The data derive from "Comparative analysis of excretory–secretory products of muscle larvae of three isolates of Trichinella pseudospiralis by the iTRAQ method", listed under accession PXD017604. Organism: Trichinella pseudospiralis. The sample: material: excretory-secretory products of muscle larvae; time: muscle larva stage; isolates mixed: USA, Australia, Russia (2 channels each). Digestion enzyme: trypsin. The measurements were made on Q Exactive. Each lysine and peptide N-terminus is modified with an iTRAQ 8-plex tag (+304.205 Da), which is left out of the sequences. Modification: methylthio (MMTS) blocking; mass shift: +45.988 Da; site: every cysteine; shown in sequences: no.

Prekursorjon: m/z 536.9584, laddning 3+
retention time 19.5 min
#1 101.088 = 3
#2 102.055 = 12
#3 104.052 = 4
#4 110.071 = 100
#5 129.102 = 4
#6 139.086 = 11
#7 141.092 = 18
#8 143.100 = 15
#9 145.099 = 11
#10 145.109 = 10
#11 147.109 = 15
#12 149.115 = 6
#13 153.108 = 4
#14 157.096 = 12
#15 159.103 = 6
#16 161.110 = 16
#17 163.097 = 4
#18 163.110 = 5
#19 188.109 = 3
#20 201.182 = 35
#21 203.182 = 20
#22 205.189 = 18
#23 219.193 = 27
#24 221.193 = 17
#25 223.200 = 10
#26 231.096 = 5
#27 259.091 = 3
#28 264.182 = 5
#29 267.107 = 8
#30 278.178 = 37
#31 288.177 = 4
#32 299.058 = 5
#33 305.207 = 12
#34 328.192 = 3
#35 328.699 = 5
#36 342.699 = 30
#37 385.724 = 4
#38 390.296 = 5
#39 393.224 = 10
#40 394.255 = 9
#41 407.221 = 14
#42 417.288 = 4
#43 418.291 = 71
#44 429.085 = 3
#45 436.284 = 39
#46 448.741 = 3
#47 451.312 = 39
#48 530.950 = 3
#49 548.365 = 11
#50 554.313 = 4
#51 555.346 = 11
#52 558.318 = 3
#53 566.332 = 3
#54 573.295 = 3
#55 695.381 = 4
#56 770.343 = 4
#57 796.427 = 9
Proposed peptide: LHEETEDK (95%)
Monoisotopic mass: 1607.8616 Da
Error: -5.1 ppm
Share of listed intensity explained: 49%
Bonds covered: 7 of 7
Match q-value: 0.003
Observed mass: 1607.853 Da
Order taken from the database: none
Annotation:
- Imm-E, 102.055
- Imm-H, 110.071
- int(ET), 231.096
- int(EE), 259.091
- int(HE), 267.107
- b(2)^2, 278.178
- tag ion, 305.207
- b(3)^2, 342.699
- a(1), 390.296
- b(4)^2, 407.221
- b(1), 418.291
- b(5)-18^2, 448.741
- y(1), 451.312
- prec-18^3, 530.950
- b(2), 555.346
- y(2), 566.332
- y(3), 695.381
- y(4), 796.427